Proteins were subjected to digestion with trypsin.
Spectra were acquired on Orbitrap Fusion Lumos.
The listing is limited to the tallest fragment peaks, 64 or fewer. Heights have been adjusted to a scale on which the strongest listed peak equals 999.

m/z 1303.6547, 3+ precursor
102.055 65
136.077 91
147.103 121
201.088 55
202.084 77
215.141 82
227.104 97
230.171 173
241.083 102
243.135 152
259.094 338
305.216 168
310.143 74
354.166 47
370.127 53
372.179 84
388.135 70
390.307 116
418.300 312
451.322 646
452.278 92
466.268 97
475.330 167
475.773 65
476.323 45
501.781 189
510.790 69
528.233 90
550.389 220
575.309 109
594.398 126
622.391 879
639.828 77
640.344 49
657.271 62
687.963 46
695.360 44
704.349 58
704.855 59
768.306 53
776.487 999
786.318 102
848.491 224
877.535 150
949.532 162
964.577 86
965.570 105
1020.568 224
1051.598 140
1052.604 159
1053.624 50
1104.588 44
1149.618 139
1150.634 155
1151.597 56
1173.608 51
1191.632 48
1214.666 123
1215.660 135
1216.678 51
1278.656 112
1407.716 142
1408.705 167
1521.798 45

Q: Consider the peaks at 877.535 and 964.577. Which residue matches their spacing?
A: The distance between the peaks is 87.042, which fits the residue mass of serine (S), 87.032.

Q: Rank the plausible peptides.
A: (+304.21)-IGFPETAEEELEEIASENSDSIYSSTPEVK(+304.21) [very high, 99%]

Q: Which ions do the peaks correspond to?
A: 451.322: y1; 550.389: y2; 776.487: y4; 877.535: y5; 964.577: y6; 1051.598: y7; 1214.666: y8; 418.300: b1; 622.391: b3; 848.491: b5; 949.532: b6; 1020.568: b7; 1149.618: b8; 1278.656: b9; 1407.716: b10; 390.307: a1; 594.398: a3; 201.088: internal-AE; 202.084: internal-NS; 215.141: internal-EL-CO; 227.104: internal-PE; 241.083: internal-EE-H2O; 243.135: internal-EL; 259.094: internal-EE; 354.166: internal-EEL-H2O; 370.127: internal-EEE-H2O; 372.179: internal-EEL; 388.135: internal-EEE; 528.233: internal-PETAE; 657.271: internal-PETAEE; 102.055: immonium E; 136.077: immonium Y; 305.216: whole tag; 1052.604: y7 isotope; 1215.660: y8 isotope

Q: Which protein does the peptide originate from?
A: Serine-threonine kinase receptor-associated protein (Strap, Q9Z1Z2), residues 320 to 349.